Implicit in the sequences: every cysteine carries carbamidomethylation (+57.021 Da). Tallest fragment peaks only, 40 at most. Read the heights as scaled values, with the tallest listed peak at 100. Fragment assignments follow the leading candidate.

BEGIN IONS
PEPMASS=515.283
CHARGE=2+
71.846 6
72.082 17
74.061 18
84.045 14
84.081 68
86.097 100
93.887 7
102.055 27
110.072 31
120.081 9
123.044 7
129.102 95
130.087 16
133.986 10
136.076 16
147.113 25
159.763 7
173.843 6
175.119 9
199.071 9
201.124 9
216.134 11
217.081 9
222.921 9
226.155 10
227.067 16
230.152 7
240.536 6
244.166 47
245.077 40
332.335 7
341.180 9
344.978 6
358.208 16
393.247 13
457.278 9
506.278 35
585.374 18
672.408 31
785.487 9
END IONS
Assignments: y1 147.113; y2 244.166; y3 358.208; y4 457.278; y5 585.374; y6 672.408; y7 785.487; y7(2+) 393.247; b2 245.077; y1-18 129.102; y1-17 130.087; y2-18 226.155; y3-17 341.180; b2-18 227.067; a1 102.055; a2 217.081; precursor-18(2+) 506.278; int(LS) 201.124; int(SK) 216.134; V immonium 72.082; E-18 immonium 84.045; K-17 immonium 84.081; L/I immonium 86.097
Candidate peptides:
1) EDLSKVNPK | 0.99
Mods: none; Elemental formula: C44H76N12O16; Theoretical neutral mass: 1028.5502 Da; Explained intensity: 79%; Backbone bonds with an ion: 7 of 8; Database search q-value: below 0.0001; Residues the ladder does not order: E1-D2

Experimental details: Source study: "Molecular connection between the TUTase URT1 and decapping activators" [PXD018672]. Derived from Arabidopsis thaliana. Digest: trypsin.